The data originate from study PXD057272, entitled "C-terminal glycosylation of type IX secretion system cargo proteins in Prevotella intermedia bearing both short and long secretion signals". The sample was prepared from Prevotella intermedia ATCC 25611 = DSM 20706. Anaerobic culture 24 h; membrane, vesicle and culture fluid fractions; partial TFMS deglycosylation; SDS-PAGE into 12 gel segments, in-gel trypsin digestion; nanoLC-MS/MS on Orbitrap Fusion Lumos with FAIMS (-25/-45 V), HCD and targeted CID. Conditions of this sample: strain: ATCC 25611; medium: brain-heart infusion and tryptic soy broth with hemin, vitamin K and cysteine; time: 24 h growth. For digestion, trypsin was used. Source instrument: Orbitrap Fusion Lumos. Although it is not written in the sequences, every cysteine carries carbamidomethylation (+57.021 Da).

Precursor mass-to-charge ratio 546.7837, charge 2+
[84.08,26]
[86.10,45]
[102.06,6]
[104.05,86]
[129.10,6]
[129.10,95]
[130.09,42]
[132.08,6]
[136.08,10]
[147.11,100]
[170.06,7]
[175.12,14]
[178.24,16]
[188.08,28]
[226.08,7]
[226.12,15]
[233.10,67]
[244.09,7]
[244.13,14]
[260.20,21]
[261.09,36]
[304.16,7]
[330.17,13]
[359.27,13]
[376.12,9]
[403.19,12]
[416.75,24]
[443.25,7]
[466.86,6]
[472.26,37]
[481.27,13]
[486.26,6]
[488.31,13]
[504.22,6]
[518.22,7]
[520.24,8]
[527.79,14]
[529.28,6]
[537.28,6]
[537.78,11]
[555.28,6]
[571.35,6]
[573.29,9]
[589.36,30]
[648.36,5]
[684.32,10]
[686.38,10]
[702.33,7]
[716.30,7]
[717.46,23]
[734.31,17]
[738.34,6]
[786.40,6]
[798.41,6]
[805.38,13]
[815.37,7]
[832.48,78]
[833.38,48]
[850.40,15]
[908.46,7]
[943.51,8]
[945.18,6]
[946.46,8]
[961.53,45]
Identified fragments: 147.11 y1 | 260.20 y2 | 359.27 y3 | 488.31 y4 | 589.36 y5 | 717.46 y6 | 832.48 y7 | 416.75 y7^2 | 961.53 y8 | 481.27 y8^2 | 261.09 b2 | 376.12 b3 | 504.22 b4 | 734.31 b6 | 833.38 b7 | 946.46 b8 | 129.10 y1-H2O | 130.09 y1-NH3 | 571.35 y5-H2O | 943.51 y8-H2O | 472.26 y8-H2O^2 | 716.30 b6-H2O | 815.37 b7-H2O | 233.10 a2 | 805.38 a7 | 537.78 precursor-H2O^2 | 244.13 internal DK | 330.17 internal TEV | 443.25 internal TEVI | 84.08 imm(K-NH3) | 86.10 imm(L/I) | 102.06 imm(E) | 104.05 imm(M)
Proposed sequence: MEDKTEVIK
Reliability: near certain, 99%
Competing matches: none close
Bond coverage: 8 of 8; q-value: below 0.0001; Precursor neutral mass: 1091.553 Da